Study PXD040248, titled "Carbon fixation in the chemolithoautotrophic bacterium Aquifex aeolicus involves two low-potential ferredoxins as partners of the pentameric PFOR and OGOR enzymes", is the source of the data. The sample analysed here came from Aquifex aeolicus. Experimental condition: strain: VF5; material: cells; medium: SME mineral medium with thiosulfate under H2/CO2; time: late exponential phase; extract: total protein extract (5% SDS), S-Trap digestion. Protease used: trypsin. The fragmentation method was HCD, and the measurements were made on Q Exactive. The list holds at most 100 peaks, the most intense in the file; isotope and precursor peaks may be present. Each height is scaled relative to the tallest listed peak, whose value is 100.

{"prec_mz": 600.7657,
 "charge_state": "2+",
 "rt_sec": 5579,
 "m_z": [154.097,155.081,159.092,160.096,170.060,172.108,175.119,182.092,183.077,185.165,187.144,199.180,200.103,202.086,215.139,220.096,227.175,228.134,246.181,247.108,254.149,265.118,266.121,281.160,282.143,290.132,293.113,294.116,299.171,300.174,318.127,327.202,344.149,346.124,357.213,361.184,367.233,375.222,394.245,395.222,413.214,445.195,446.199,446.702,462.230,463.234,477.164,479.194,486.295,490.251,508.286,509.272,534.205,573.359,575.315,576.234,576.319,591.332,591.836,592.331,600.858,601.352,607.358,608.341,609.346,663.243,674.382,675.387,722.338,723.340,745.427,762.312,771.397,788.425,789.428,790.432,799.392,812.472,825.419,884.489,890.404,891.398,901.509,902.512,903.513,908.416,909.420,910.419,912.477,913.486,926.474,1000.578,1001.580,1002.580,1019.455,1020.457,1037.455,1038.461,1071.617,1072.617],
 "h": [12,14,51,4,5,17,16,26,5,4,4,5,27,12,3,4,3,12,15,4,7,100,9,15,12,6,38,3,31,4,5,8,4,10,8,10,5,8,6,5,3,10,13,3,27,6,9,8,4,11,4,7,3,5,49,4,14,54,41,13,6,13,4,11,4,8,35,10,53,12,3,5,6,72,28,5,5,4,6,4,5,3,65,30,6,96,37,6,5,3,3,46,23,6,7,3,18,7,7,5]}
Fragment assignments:
m/z 265.118: a2
m/z 908.416: y7
m/z 722.338: y6
m/z 159.092: imm(W)
m/z 293.113: b2
m/z 909.420: y7 isotope
m/z 1037.455: y8
m/z 246.181: y2
m/z 446.199: y7-NH3²⁺
m/z 723.340: y6 isotope
m/z 490.251: y4
m/z 346.124: internal TDE
m/z 445.195: internal TDEV
m/z 266.121: a2 isotope
m/z 477.164: internal MTDE
m/z 479.194: b3
m/z 357.213: y3-H2O
m/z 375.222: y3
m/z 1038.461: y8 isotope
m/z 1019.455: y8-H2O
m/z 910.419: y7 2nd isotope
m/z 890.404: y7-H2O
m/z 160.096: imm(W) isotope
m/z 1020.457: y8-H2O isotope
m/z 446.702: y7-NH3²⁺ isotope
m/z 294.116: b2 isotope
m/z 534.205: internal WMTD
Possible sequences: {"YEWMTDEVK": "high"}
Monoisotopic mass: 1199.5169 Da; Precursor error: -0.0 ppm; Matched intensity: 37%; Cleavages seen: 6 of 8; Organism: Aquifex aeolicus; Neutral mass: 1199.517 Da; Peptide ends: one end was not made by the enzyme; Order not fixed by the main ion series: M4-T5, V8-K9